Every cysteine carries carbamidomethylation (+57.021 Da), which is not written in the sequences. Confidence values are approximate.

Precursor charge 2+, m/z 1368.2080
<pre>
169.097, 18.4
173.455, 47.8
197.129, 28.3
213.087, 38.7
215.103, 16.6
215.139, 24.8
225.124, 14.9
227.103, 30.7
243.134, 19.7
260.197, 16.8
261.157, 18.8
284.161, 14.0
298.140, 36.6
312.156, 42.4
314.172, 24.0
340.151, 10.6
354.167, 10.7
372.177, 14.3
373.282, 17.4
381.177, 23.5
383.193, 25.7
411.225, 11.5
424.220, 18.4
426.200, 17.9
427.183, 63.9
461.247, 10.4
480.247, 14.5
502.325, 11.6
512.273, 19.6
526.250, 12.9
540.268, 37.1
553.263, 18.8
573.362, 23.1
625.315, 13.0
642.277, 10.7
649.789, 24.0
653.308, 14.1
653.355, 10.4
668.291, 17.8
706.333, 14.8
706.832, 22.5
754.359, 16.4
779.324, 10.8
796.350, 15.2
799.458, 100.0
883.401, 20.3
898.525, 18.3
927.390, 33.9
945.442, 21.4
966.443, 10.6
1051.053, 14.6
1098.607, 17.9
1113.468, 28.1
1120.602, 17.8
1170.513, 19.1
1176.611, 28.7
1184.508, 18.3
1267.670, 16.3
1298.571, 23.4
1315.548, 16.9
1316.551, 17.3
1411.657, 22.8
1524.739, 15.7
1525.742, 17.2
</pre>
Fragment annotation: 260.197 (y(2)+) | 298.140 (internal PEA) | 314.172 (internal LAE) | 373.282 (y(3)+) | 427.183 (internal PEAE) | 502.325 (y(4)+) | 540.268 (internal PEAEI) | 573.362 (y(5)+) | 625.315 (a(6)+) | 649.789 (b(12)++) | 653.308 (b(6)+) | 653.355 (internal PEAEIL) | 706.333 (b(13)++) | 706.832 (b(13)++ M+1) | 754.359 (b(7)+) | 799.458 (y(7)+) | 883.401 (b(8)+) | 898.525 (y(8)+) | 966.443 (b(9)-H2O+) | 1098.607 (y(10)+) | 1170.513 (b(11)+) | 1298.571 (b(12)+) | 1411.657 (b(13)+) | 1524.739 (b(14)+) | 1525.742 (b(14)+ M+1)
Best match: VLGMDHTETGEQLLLAEVPEAEILK (secure)
Share of listed intensity explained: 44%
Backbone bonds with an ion: 14 of 24
Protein's organism: Fusobacterium nucleatum
Residues whose order the peaks leave open: V1-H6, T9-E11, A16-E17, P19-E20, L24-K25

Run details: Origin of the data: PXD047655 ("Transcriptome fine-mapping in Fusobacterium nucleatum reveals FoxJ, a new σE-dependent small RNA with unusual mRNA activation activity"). The sample comes from Fusobacterium nucleatum subsp. nucleatum ATCC 23726. Experimental condition: strain: ATCC 23726; material: cells; genome: NZ_CP028109.1. Digestion enzyme: trypsin. Tandem mass spectra were obtained on Orbitrap Fusion by means of HCD fragmentation.